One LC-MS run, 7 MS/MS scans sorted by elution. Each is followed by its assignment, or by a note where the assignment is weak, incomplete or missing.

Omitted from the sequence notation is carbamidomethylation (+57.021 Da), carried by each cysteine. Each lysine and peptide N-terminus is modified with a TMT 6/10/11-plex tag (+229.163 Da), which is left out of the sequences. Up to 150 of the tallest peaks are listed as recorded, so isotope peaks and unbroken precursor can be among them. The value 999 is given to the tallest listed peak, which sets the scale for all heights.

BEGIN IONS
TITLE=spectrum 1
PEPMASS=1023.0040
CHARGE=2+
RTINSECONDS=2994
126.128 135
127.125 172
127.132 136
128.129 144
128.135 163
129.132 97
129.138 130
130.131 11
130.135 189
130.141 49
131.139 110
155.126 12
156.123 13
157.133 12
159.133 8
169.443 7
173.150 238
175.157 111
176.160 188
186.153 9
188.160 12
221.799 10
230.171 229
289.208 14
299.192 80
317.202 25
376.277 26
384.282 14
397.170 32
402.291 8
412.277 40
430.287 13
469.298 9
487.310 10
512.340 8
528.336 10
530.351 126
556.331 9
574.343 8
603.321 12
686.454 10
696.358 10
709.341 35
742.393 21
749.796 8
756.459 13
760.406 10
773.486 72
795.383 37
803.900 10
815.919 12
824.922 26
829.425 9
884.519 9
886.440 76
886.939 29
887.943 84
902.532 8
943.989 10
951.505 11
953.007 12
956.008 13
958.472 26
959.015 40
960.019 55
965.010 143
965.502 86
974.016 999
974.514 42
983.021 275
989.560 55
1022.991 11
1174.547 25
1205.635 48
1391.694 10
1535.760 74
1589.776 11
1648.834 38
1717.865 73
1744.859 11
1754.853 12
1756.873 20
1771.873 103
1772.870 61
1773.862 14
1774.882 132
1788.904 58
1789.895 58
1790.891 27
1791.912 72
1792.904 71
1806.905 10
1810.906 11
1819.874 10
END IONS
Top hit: S(+79.97)LGSGESESESRPGK
Probability: 95%
Peaks accounted for: 376.277: y1+ +K, 530.351: y3+ +PG, 686.454: y4+ +R, 773.486: y5+ +S, 902.532: y6+ +E, 989.560: y7+ +S, 1205.635: y9+ +SE, 603.321: y9++, 1391.694: y11+ +GE, 696.358: y11++, 1535.760: y13+ +GS, 1648.834: y14+ +L, 824.922: y14++, 397.170: b1+ +S(+79.97), 512.340: y3-H2O+, 756.459: y5-NH3+, 884.519: y6-H2O+, 815.919: y14-H2O++, 412.277: b2-H3PO4+, 469.298: b3-H3PO4+, 556.331: b4-H3PO4+, 742.393: b6-H3PO4+, 829.425: b7-H3PO4+, 958.472: b8-H3PO4+, 1174.547: b10-H3PO4+, 709.341: b12-H3PO4++, 974.016: precursor-H3PO4++, 230.171: whole tag, 126.128: reporter ion, 127.125: reporter ion, 127.132: reporter ion, 128.129: reporter ion, 128.135: reporter ion, 129.132: reporter ion, 129.138: reporter ion, 130.131: reporter ion, 130.135: reporter ion, 130.141: reporter ion, 131.139: reporter ion, 974.514: precursor-H3PO4++ iso1

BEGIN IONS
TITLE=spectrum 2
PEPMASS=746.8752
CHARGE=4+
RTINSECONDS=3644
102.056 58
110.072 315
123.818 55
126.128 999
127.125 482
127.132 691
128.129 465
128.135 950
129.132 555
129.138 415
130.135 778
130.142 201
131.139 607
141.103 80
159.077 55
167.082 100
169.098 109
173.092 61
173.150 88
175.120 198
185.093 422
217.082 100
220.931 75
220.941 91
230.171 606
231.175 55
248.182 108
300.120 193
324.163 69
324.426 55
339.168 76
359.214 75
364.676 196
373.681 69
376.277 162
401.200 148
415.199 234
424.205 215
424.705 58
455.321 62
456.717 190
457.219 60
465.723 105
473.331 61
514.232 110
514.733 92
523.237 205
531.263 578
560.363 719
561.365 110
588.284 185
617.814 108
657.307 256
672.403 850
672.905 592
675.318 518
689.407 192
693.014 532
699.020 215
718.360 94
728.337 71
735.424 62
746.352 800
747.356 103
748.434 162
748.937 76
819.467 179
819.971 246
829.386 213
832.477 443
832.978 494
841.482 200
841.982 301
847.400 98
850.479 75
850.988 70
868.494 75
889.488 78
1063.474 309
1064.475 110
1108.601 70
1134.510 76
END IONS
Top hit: EGDGSATTDAAPATS(+79.97)PKAEEPSK
Probability: 80%
Alternative assignments: EGDGSATTDAAPAT(+79.97)SPKAEEPSK, probability 15%
Same sequence; the site is what is uncertain.
Peaks accounted for (top candidate): 376.277: y1+ +K, 560.363: y3+ +PS, 689.407: y4+ +E, 889.488: y6+ +AE, 672.403: y8++ +PK, 359.214: b1+ +E, 531.263: b3+ +GD, 588.284: b4+ +G, 675.318: b5+ +S, 847.400: b7+ +AT, 1063.474: b9+ +TD, 1134.510: b10+ +A, 841.482: y12-H3PO4++, 657.307: b5-H2O+, 728.337: b6-H2O+, 829.386: b7-H2O+, 102.056: imm(E), 230.171: whole tag, 126.128: reporter ion, 127.125: reporter ion, 127.132: reporter ion, 128.129: reporter ion, 128.135: reporter ion, 129.132: reporter ion, 129.138: reporter ion, 130.135: reporter ion, 130.142: reporter ion, 131.139: reporter ion, 231.175: whole tag iso1, 561.365: y3+ iso1, 672.905: y8++ iso1, 841.982: y12-H3PO4++ iso1, 1064.475: b9+ iso1

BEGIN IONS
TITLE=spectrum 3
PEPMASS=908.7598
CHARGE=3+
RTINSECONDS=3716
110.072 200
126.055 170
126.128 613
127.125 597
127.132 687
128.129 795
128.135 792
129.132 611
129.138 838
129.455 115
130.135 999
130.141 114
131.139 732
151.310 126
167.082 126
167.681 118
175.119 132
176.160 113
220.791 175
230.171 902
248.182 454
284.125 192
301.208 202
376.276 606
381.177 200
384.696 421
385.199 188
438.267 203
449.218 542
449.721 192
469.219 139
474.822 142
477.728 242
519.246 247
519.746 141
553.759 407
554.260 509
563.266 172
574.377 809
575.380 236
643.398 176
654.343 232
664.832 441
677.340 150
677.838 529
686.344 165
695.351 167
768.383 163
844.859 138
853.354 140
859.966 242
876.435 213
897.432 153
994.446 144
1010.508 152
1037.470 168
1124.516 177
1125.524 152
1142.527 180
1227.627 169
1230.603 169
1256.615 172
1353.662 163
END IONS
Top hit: AHSENEGTSLPPADSCTS(+79.97)PTK
Probability: 95%
Peaks accounted for: 376.276: y1+ +K, 574.377: y3+ +PT, 301.208: b1+ +A, 438.267: b2+ +H, 654.343: b4+ +SE, 768.383: b5+ +N, 384.696: b5++, 897.432: b6+ +E, 449.218: b6++, 477.728: b7++ +G, 1142.527: b9+ +TS, 643.398: y4-H3PO4+, 686.344: y11-H3PO4++, 469.219: b7-NH3++, 519.246: b8-H2O++, 1124.516: b9-H2O+, 284.125: int(PAD), 381.177: int(PPAD), 110.072: imm(H), 230.171: whole tag, 126.128: reporter ion, 127.125: reporter ion, 127.132: reporter ion, 128.129: reporter ion, 128.135: reporter ion, 129.132: reporter ion, 129.138: reporter ion, 130.135: reporter ion, 130.141: reporter ion, 131.139: reporter ion, 385.199: b5++ iso1, 449.721: b6++ iso1, 519.746: b8-H2O++ iso1, 575.380: y3+ iso1, 1125.524: b9-H2O+ iso1

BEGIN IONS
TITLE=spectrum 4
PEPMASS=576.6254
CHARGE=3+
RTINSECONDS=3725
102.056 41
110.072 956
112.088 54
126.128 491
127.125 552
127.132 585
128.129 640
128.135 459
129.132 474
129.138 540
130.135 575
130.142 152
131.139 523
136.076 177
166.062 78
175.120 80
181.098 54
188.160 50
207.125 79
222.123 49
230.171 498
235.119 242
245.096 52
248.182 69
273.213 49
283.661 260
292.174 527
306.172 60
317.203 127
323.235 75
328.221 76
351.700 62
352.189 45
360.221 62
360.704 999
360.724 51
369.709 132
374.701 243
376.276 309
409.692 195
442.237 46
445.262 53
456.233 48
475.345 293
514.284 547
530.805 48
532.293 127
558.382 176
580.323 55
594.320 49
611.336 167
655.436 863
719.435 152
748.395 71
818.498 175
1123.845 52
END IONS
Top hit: SQS(+79.97)PHYPM(+15.99)VK
Probability: 99%
Peaks accounted for: 376.276: y1+ +K, 475.345: y2+ +V, 719.435: y4+ +PM(+15.99), 360.221: y4++, 317.203: b1+ +S, 445.262: b2+ +Q, 558.382: y3-CH4SO+, 655.436: y4-CH4SO+, 328.221: y4-CH4SO++, 818.498: y5-CH4SO+, 514.284: b3-H3PO4+, 611.336: b4-H3PO4+, 748.395: b5-H3PO4+, 374.701: b5-H3PO4++, 456.233: b6-H3PO4++, 110.072: imm(H), 136.076: imm(Y), 230.171: whole tag, 126.128: reporter ion, 127.125: reporter ion, 127.132: reporter ion, 128.129: reporter ion, 128.135: reporter ion, 129.132: reporter ion, 129.138: reporter ion, 130.135: reporter ion, 130.142: reporter ion, 131.139: reporter ion, 360.724: y4++ iso1

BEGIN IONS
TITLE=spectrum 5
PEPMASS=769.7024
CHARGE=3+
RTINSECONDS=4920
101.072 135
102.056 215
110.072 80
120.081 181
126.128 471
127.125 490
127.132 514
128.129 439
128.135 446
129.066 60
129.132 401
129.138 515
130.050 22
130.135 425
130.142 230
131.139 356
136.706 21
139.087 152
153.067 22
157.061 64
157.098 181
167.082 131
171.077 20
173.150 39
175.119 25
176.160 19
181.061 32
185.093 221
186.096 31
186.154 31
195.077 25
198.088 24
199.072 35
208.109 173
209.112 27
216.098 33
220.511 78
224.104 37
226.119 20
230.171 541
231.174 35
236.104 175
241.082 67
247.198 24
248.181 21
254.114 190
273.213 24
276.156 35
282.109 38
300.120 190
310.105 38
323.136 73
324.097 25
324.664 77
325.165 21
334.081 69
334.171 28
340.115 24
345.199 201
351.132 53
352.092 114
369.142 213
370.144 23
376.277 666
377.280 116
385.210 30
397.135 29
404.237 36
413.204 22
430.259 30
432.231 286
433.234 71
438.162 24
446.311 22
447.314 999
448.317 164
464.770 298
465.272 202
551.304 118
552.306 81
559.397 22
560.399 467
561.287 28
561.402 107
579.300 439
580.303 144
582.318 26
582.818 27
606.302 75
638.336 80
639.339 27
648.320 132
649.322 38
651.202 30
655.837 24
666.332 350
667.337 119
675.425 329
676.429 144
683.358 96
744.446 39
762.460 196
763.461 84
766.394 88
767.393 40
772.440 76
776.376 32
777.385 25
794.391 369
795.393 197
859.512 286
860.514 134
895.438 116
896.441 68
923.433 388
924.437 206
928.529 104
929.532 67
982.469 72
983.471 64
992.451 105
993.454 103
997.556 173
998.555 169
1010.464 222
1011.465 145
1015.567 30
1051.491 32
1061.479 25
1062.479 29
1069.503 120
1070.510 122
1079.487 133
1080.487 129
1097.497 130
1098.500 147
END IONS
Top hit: DSFSQESSPSS(+79.97)PSDLAK
Probability: 95%
Peaks accounted for: 376.277: y1+ +K, 447.314: y2+ +A, 560.399: y3+ +L, 675.425: y4+ +D, 762.460: y5+ +S, 859.512: y6+ +P, 430.259: y6++, 345.199: b1+ +D, 432.231: b2+ +S, 579.300: b3+ +F, 666.332: b4+ +S, 794.391: b5+ +Q, 923.433: b6+ +E, 1010.464: b7+ +S, 1097.497: b8+ +S, 744.446: y5-H2O+, 928.529: y7-H3PO4+, 464.770: y7-H3PO4++, 1015.567: y8-H3PO4+, 561.287: b3-H2O+, 648.320: b4-H2O+, 776.376: b5-H2O+, 992.451: b7-H2O+, 1079.487: b8-H2O+, 404.237: a2+, 551.304: a3+, 638.336: a4+, 766.394: a5+, 895.438: a6+, 982.469: a7+, 1069.503: a8+, 157.098: int(SP-CO), 167.082: int(SP-H2O), 185.093: int(SP), 198.088: int(SQ-H2O), 216.098: int(SQ), 282.109: int(PSD-H2O), 300.120: int(PSD), 334.081: int(PSS(+79.97)-H2O), 352.092: int(PSS(+79.97)), 413.204: int(PSDL), 651.202: int(PSS(+79.97)PSD), 101.072: imm(Q), 102.056: imm(E), 120.081: imm(F), 230.171: whole tag, 126.128: reporter ion, 127.125: reporter ion, 127.132: reporter ion, 128.129: reporter ion, 128.135: reporter ion, 129.132: reporter ion, 129.138: reporter ion, 130.135: reporter ion, 130.142: reporter ion, 131.139: reporter ion, 186.096: int(SP) iso1, 231.174: whole tag iso1, 377.280: y1+ iso1, 433.234: b2+ iso1, 448.317: y2+ iso1, 465.272: y7-H3PO4++ iso1, 552.306: a3+ iso1, 561.402: y3+ iso1, 580.303: b3+ iso1, 639.339: a4+ iso1, 649.322: b4-H2O+ iso1, 667.337: b4+ iso1, 676.429: y4+ iso1, 763.461: y5+ iso1, 767.393: a5+ iso1, 777.385: b5-H2O+ iso1, 795.393: b5+ iso1, 860.514: y6+ iso1, 896.441: a6+ iso1, 924.437: b6+ iso1, 929.532: y7-H3PO4+ iso1, 983.471: a7+ iso1, 993.454: b7-H2O+ iso1, 1011.465: b7+ iso1, 1070.510: a8+ iso1, 1080.487: b8-H2O+ iso1, 1098.500: b8+ iso1

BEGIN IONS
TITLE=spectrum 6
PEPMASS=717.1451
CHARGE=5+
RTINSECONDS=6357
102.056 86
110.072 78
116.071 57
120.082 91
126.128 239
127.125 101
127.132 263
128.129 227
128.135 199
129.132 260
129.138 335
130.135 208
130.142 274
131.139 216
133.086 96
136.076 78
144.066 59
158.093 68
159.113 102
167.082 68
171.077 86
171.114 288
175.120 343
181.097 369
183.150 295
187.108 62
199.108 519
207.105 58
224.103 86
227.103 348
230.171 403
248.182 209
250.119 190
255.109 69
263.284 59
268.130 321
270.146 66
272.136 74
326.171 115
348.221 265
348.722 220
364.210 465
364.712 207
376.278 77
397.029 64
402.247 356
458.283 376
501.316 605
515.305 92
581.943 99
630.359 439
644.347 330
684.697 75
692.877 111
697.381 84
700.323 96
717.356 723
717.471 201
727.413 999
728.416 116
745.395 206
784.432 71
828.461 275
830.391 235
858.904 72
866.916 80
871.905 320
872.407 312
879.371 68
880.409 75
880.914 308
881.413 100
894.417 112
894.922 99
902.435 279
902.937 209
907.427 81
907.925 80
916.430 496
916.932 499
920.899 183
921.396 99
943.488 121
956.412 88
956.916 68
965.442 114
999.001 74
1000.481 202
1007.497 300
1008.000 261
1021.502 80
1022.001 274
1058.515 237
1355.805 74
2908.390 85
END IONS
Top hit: LDGETAS(+79.97)DSESRAETAPLPTSVDDTPEVLNR
Probability: 65%
Alternative assignments: LDGETASDS(+79.97)ESRAETAPLPTSVDDTPEVLNR, probability 15%; LDGETASDSES(+79.97)RAETAPLPTSVDDTPEVLNR, probability 15%
Same sequence; the site is what is uncertain.
Peaks accounted for (top candidate): 175.120: y1+ +R, 402.247: y3+ +LN, 501.316: y4+ +V, 630.359: y5+ +E, 727.413: y6+ +P, 364.210: y6++, 828.461: y7+ +T, 943.488: y8+ +D, 1058.515: y9+ +D, 458.283: b2+ +LD, 515.305: b3+ +G, 644.347: b4+ +E, 745.395: b5+ +T, 879.371: b14++, 158.093: y1-NH3+, 272.136: y2-NH3+, 1000.481: b8-H3PO4+, 830.391: b14-H3PO4++, 880.914: b15-H3PO4++, 920.899: b15-H2O++, 916.430: b16-H3PO4++, 956.412: b16-H2O++, 1021.502: b18-H3PO4++, 159.113: int(SV-CO), 171.114: int(PT-CO), 181.097: int(PT-H2O), 187.108: int(SV), 199.108: int(PT), 227.103: int(PE), 270.146: int(TAP), 326.171: int(PEV), 102.056: imm(E), 230.171: whole tag, 126.128: reporter ion, 127.125: reporter ion, 127.132: reporter ion, 128.129: reporter ion, 128.135: reporter ion, 129.132: reporter ion, 129.138: reporter ion, 130.135: reporter ion, 130.142: reporter ion, 131.139: reporter ion, 364.712: y6++ iso1, 728.416: y6+ iso1, 881.413: b15-H3PO4++ iso1, 916.932: b16-H3PO4++ iso1, 921.396: b15-H2O++ iso1, 956.916: b16-H2O++ iso1

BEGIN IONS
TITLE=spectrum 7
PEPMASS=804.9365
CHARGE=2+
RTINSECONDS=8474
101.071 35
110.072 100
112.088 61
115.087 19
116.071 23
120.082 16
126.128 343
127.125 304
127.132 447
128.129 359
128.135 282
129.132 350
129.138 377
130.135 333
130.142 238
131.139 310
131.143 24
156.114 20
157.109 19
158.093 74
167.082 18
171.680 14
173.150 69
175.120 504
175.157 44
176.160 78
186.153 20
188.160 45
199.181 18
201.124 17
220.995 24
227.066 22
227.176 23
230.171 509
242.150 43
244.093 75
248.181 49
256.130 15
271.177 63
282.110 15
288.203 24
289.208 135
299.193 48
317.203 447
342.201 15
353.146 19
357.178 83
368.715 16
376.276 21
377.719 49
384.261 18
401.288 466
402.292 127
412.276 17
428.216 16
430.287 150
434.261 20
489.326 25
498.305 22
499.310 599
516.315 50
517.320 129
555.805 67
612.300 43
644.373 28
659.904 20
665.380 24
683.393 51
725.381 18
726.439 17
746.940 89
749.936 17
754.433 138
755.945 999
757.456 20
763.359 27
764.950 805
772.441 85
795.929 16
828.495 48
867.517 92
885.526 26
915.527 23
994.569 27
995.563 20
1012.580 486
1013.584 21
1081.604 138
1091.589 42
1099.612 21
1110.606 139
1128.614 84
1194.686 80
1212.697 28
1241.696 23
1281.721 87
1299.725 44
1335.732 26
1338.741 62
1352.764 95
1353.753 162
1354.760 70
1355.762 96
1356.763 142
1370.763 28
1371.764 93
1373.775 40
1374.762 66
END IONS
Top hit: SIS(+79.97)PSALQDLLR
Probability: 99%
Peaks accounted for: 175.120: y1+ +R, 288.203: y2+ +L, 401.288: y3+ +L, 516.315: y4+ +D, 644.373: y5+ +Q, 757.456: y6+ +L, 828.495: y7+ +A, 915.527: y8+ +S, 1012.580: y9+ +P, 317.203: b1+ +S, 430.287: b2+ +I, 157.109: y1-H2O+, 158.093: y1-NH3+, 271.177: y2-NH3+, 384.261: y3-NH3+, 498.305: y4-H2O+, 994.569: y9-H2O+, 1081.604: y10-H3PO4+, 1194.686: y11-H3PO4+, 412.276: b2-H2O+, 499.310: b3-H3PO4+, 683.393: b5-H3PO4+, 763.359: b5-H2O+, 754.433: b6-H3PO4+, 867.517: b7-H3PO4+, 1110.606: b9-H3PO4+, 289.208: a1+, 755.945: precursor-H3PO4++, 795.929: precursor-H2O++, 199.181: int(LL-CO), 227.176: int(LL), 242.150: int(LQ), 244.093: int(QD), 256.130: int(PSA), 342.201: int(DLL), 357.178: int(LQD), 428.216: int(ALQD), 612.300: int(PSALQD), 101.071: imm(Q), 112.088: imm(R-NH3), 230.171: whole tag, 126.128: reporter ion, 127.125: reporter ion, 127.132: reporter ion, 128.129: reporter ion, 128.135: reporter ion, 129.132: reporter ion, 129.138: reporter ion, 130.135: reporter ion, 130.142: reporter ion, 131.139: reporter ion, 131.143: reporter ion, 402.292: y3+ iso1, 1013.584: y9+ iso1

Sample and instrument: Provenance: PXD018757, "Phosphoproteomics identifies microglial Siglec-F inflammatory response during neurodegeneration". Sample species: Mus musculus. Conditions of this sample: method: TMT labelled, phosphopeptide enrichment, LC-MS/MS. Digestion protease: trypsin. Fragmentation was carried out by HCD.